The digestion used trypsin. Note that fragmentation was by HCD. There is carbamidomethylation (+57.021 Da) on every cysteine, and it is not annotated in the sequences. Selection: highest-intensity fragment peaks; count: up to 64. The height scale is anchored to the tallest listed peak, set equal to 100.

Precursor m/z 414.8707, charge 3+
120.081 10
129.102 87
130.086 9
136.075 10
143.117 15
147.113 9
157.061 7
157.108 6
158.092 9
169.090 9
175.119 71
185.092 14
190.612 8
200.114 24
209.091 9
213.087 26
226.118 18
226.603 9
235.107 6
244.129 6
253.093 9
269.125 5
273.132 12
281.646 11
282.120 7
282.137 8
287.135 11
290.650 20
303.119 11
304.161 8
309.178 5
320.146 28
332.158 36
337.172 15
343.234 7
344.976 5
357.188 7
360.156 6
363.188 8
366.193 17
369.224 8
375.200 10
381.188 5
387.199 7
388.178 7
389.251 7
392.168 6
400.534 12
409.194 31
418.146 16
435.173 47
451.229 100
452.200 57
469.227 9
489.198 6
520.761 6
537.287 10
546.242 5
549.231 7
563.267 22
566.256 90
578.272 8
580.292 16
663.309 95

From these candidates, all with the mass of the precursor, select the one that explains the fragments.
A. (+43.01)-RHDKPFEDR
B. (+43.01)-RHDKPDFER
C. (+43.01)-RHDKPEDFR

B

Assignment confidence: high
Peak annotations: 451.229 y3 | 663.309 y5 | 566.256 y4 | 175.119 y1 | 452.200 b3 | 435.173 b3-17 | 332.158 y5^2+ | 409.194 parent-17^3+ | 320.146 b2-17 | 213.087 PD internal | 200.114 b1 | 563.267 b4-17 | 290.650 b4^2+ | 226.118 y3^2+ | 580.292 b4 | 337.172 b2 | 185.092 PD-28 internal | 281.646 b4-18^2+ | 287.135 y2-17 | 120.081 imm F | 169.090 b2^2+ | 253.093 HD internal | 158.092 y1-17 | 226.603 b3^2+ | 304.161 y2 | 282.137 b4-17^2+ | 388.178 b6-17^2+ | 387.199 y6-18^2+ | 549.231 y4-17 | 244.129 DK internal | 157.108 y1-18 | 360.156 PDF internal | 489.198 PDFE internal | 309.178 a2 | 381.188 HDK internal